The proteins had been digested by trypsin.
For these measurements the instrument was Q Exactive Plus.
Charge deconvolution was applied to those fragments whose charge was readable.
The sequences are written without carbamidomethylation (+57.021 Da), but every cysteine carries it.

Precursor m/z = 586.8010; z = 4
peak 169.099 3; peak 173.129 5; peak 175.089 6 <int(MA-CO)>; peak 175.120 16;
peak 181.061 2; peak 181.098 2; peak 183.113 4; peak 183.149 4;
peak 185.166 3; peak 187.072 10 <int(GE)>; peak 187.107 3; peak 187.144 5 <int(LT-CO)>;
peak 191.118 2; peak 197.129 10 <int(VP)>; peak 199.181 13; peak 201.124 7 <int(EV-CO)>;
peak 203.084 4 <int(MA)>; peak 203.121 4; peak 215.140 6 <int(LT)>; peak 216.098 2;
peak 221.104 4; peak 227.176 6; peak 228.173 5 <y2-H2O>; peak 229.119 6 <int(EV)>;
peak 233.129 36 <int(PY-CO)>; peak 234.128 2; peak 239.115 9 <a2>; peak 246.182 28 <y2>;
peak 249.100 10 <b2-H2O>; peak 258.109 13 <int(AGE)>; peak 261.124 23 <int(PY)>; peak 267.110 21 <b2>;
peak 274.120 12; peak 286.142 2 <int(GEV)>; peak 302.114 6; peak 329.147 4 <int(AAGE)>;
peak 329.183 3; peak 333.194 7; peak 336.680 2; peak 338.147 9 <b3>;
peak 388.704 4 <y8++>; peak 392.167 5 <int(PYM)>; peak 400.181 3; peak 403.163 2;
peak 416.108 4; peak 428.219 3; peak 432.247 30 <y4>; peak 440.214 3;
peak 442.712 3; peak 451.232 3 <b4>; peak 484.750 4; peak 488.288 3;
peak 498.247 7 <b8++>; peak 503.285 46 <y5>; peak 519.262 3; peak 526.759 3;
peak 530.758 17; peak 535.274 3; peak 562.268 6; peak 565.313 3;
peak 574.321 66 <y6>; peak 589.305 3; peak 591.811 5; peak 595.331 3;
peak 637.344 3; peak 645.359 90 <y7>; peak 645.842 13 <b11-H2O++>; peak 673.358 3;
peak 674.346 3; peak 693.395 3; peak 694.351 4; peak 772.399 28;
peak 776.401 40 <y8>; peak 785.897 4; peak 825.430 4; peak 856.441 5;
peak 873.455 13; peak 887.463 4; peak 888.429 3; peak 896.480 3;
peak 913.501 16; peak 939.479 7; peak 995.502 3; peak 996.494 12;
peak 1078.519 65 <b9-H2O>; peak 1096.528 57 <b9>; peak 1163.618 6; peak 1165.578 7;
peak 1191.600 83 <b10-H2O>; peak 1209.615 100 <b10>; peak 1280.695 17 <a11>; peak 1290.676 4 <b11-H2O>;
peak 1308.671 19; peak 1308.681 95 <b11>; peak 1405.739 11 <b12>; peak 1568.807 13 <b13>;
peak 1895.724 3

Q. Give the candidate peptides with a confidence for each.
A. {"EHALFM(+15.99)HLTLVPYMAAAGEVK": "99%"}

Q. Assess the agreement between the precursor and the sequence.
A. A theoretical m/z of 586.8012 puts the error at -0.3 ppm.

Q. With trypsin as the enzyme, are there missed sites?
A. None were missed.

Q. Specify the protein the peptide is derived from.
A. CTP synthase (pyrG, A0A155Z004), residues 167 to 187.